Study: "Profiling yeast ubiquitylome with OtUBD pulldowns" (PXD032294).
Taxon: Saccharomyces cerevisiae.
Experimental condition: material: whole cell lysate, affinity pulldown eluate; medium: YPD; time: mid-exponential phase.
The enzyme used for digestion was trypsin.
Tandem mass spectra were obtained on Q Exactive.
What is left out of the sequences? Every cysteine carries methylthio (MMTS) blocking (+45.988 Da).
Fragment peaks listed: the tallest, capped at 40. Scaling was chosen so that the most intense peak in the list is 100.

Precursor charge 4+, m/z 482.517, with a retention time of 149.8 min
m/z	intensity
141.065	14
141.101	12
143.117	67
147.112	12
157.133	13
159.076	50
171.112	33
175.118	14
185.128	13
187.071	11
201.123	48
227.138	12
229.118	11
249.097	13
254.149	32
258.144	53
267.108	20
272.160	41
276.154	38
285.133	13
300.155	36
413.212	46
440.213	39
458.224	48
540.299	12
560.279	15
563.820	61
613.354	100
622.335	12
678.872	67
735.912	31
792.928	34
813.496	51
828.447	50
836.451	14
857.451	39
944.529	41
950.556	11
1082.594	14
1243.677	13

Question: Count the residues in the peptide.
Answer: 17 residues in total.

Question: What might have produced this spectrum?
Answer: TGLADLMVLRPSIFHEK, probability 99%

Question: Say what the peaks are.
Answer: 141.065 -> b2-H2O, 143.117 -> int(GL-CO), 147.112 -> y1, 157.133 -> int(LA-CO), 159.076 -> b2, 171.112 -> int(GL), 185.128 -> int(LA), 187.071 -> int(AD), 201.123 -> int(SI), 229.118 -> int(DL), 249.097 -> int(HE-H2O), 254.149 -> b3-H2O, 258.144 -> y2-H2O, 267.108 -> int(HE), 272.160 -> b3, 276.154 -> y2, 285.133 -> int(FH), 300.155 -> int(LAD), 413.212 -> y3, 440.213 -> b5-H2O, 458.224 -> b5, 560.279 -> y4, 563.820 -> y9++, 613.354 -> y10++, 678.872 -> y11++, 792.928 -> y13++, 828.447 -> y14++, 857.451 -> y7

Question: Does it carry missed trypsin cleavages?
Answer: No missed cleavages.

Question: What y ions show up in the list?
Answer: y1, y2, y3, y4, y7, y9, y10, y11, y13 and y14.

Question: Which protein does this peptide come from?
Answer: Glucose-signaling factor 2 (GSF2, Q04697), residues 37 to 53.

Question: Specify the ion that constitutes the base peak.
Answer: m/z 613.354 is labelled y10++, which refers to the last 10 residues (VLRPSIFHEK), charge 2+.